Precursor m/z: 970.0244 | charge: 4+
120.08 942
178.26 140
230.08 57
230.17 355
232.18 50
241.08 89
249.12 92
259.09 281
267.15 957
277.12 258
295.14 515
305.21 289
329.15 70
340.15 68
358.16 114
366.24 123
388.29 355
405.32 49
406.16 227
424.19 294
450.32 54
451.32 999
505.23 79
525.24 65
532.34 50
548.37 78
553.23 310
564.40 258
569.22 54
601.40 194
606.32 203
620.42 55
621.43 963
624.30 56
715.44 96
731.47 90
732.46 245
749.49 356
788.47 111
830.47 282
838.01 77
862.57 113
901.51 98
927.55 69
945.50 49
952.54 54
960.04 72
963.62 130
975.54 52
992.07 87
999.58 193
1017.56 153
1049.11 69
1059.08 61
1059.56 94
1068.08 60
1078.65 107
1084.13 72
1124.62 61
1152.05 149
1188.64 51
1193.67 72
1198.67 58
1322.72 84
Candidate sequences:
  FFEEVNDPAK(tmtpro)NDALEK(tmtpro)VEDDTLQGLK(tmtpro)	firm
Modifications: a TMTpro tag on K10, a TMTpro tag on K16 and a TMTpro tag on K26 | Elemental formula: C154[13C]21H277N35[15N]6O56 | Monoisotopic mass: 3876.0614 Da | Precursor error: +1.8 ppm | Backbone bonds with an ion: 17 of 25 | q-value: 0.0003 | Species: Mus musculus | Observed mass: 3876.068 Da | Order taken from the database: V5-D7, P8-K10, N11-D12, A13-L14, K16-V17
What each peak is:
F immonium 120.08
internal ND 230.08
internal EE-H2O 241.08
internal FE-CO 249.12
internal EE 259.09
a2 267.15
internal FE 277.12
b2 295.14
tag ion 305.21
internal VND 329.15
internal EEV-H2O 340.15
internal EEV 358.16
internal FEE 406.16
b3 424.19
y1 451.32
internal FEEV 505.23
a4 525.24
b4 553.23
y2 564.40
internal PAK(tmtpro) 601.40
y3 621.43
internal PAK(tmtpro)N 715.44
y4-H2O 731.47
y4-NH3 732.46
y4 749.49
internal PAK(tmtpro)ND 830.47
y5 862.57
internal PAK(tmtpro)NDA 901.51
y11++ 927.55
y6 963.62
y12++ 992.07
y19+++ 999.58
y7 1078.65
y14++ 1084.13
y8 1193.67
y16++ 1198.67
y9 1322.72

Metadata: The sample was taken from Mus musculus. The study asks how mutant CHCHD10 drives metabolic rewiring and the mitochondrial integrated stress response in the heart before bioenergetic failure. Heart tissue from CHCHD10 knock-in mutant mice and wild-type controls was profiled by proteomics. Sample conditions: material: heart. Protease used: trypsin. Recorded with HCD fragmentation (instrument: Orbitrap Fusion Lumos).